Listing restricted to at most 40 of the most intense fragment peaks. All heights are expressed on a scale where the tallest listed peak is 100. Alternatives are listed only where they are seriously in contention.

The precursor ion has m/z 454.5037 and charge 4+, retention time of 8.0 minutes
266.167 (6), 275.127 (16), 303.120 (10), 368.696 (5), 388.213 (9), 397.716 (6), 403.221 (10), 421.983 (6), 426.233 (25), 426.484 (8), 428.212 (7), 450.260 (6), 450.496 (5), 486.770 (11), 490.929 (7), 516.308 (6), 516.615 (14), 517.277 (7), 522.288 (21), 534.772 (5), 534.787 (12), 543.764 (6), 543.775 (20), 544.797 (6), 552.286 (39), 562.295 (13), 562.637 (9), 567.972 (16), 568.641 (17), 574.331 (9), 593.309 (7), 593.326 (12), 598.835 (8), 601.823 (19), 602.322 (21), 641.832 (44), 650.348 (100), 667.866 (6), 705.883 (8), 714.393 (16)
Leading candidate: LHHKPVMALRREDVN (0.99)
Modifications: none | Precursor error: +6.8 ppm | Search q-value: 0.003 | Protein match: Alpha-aminoadipic semialdehyde synthase, mitochondrial (Aass, Q99K67) | Taxon: Mus musculus | Residues whose order the peaks leave open: A8-N15
Annotated peaks: y(8)^2 (486.770), y(9)^2 (552.286), y(10)^2 (601.823), y(11)^2 (650.348), y(12)^2 (714.393), y(13)^3 (522.288), y(14)^3 (567.972), y(14)^4 (426.233), b(3) (388.213), b(4) (516.308), y(9)-NH3^2 (543.775), y(10)-NH3^2 (593.309), y(11)-NH3^2 (641.832), y(12)-NH3^2 (705.883), int. HH (275.127), int. HHK (403.221), y(14)^4+i (426.484), y(10)^2+i (602.322)

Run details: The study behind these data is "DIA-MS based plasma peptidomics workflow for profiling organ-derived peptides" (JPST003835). The sample was sourced from Mus musculus. Conditions of this sample: material: liver; extract: endogenous peptide extract. Protease: none. MS instrument: timsTOF HT.